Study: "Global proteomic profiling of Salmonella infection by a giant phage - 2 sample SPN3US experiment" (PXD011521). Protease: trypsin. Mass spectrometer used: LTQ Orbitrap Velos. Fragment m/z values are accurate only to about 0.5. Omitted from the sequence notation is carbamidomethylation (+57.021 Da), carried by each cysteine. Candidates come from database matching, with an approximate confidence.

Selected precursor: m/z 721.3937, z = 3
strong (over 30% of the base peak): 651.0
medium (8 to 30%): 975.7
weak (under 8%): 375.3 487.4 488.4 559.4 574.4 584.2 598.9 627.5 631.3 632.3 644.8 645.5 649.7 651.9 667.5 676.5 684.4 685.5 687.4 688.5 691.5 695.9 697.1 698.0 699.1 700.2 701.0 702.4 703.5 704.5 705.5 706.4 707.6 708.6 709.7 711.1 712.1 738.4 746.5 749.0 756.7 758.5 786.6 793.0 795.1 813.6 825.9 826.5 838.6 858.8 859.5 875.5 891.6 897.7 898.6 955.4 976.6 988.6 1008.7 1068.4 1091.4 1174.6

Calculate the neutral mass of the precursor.
Neutral mass = 3 × (m/z − 1.00728) = 2161.159 Da.

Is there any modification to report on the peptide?
None.

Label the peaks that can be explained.
975.7 y20^2+, 651.0 y20^3+, 703.5 y14-H2O^2+

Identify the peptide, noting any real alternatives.
LVPAATEGGLHQIETASGAVLK
Est. probability: 99%
Close rivals: none close

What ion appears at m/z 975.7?
The peak at m/z 975.7 is y20^2+: the last 20 residues (PAATEGGLHQIETASGAVLK), charge 2+.